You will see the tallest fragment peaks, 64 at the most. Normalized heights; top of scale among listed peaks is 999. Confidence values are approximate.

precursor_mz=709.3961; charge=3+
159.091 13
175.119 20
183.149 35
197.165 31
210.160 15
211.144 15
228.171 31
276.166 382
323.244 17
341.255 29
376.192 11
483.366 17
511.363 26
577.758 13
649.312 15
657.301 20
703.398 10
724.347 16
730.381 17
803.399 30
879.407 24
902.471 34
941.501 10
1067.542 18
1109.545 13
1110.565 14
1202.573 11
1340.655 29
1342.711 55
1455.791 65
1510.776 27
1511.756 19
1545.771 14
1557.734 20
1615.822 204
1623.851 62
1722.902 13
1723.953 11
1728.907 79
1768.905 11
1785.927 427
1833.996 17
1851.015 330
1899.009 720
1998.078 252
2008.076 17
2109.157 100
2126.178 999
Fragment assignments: 175.12 [y1 +R], 276.17 [y2 +T], 1342.71 [y12], 1455.79 [y13 +L], 1615.82 [y14 +C(cam)], 1728.91 [y15 +L], 1785.93 [y16 +G], 1899.01 [y17 +L], 1998.08 [y18 +V], 228.17 [b2 +KV], 341.26 [b3 +L], 511.36 [b5 +GL], 1851.02 [b17], 1768.91 [y16-NH3], 941.50 [y17-NH3 2+], 210.16 [b2-H2O], 211.14 [b2-NH3], 323.24 [b3-H2O], 1834.00 [b17-NH3], 483.37 [a5], 703.40 [p-H2O 3+], 2126.18 [p]
Matches:
#1 KVLGLC(cam)LSAALNRPLEDTR (confidence 99%)
Bond coverage: 9 of 18 | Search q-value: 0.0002 | Measured neutral mass: 2125.166 Da

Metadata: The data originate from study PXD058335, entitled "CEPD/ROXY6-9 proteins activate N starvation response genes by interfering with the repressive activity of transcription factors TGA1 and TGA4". Organism: Arabidopsis thaliana. Sample conditions: strain: Col-0; material: root; treatment: biotin 150 µM, 1 h; extract: streptavidin pull-down of biotinylated proteins. The protein sample was treated with trypsin for digestion. Instrument = Q Exactive HF. Note that fragments of known charge are reported as if singly charged.